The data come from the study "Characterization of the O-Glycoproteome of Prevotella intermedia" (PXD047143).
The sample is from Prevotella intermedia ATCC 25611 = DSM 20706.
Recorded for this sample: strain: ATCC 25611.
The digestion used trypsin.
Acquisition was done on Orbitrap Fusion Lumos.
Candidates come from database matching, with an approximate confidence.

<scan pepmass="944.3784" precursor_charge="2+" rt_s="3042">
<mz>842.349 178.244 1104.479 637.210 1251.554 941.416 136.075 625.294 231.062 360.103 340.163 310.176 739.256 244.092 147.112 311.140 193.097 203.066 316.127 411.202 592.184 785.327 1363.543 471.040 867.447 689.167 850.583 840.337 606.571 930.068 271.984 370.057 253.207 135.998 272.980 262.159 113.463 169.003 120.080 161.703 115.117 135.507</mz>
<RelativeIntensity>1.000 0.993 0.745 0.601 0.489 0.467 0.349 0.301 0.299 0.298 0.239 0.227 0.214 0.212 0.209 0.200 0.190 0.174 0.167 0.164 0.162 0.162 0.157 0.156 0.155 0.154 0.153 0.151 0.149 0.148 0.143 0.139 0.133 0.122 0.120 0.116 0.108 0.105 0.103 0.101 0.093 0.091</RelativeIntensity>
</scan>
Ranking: {"DDENYFYVGC[Carbamidomethyl]WEYK": 0.99}
Monoisotopic mass: 1886.7458 Da | Mass error: -1.9 ppm | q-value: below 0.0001 | Source protein: succinate dehydrogenase (sdhA, A0A0S3UKA6) | Residues: 619-632 | Measured neutral mass: 1886.742 Da | Order not shown by the fragments: N4-Y5, W11-E12
Fragment ions: 120.080 F immonium; 136.075 Y immonium; 147.112 y(1); 203.066 a(2); 231.062 b(2); 244.092 internal EN; 310.176 y(2); 311.140 internal YF; 316.127 internal WE; 360.103 b(3); 625.294 y(4); 637.210 b(5); 785.327 y(5); 842.349 y(6); 941.416 y(7); 1104.479 y(8); 1251.554 y(9)